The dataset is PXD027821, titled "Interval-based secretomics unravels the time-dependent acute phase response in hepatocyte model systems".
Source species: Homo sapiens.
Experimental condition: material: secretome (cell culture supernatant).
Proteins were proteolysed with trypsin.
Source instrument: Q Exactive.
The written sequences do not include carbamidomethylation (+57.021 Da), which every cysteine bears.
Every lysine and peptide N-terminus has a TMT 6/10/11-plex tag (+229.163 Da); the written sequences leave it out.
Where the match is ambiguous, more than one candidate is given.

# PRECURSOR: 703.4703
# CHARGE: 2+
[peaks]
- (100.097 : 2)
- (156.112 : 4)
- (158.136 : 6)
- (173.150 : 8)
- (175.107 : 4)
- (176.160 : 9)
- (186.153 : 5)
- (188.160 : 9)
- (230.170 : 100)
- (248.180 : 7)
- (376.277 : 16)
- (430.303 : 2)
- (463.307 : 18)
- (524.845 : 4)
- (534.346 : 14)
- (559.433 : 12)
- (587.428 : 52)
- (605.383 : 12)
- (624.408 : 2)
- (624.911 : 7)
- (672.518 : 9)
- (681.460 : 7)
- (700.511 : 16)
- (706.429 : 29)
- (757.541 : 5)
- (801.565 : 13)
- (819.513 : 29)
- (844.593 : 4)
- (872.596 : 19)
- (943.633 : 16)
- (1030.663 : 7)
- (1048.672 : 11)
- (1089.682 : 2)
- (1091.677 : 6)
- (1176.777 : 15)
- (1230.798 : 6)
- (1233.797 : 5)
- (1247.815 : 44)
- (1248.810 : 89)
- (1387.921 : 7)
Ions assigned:
230.170  intact tag
376.277  y1
463.307  y2
534.346  y3
559.433  a1
587.428  b1
605.383  y4
672.518  a2
700.511  b2
706.429  y5
801.565  b3
819.513  y6
872.596  b4
943.633  b5
1030.663  b6
Top candidate: KITAASK
Conf.: firm, 99%
PTMs: only the fixed ones | Molecular formula: C55[13C]12H119N12[15N]3O16 | Monoisotopic mass: 1404.9273 Da | Precursor error: -0.9 ppm | Share of listed intensity explained: 57% | Bond coverage: 6 of 6 | Measured neutral mass: 1404.926 Da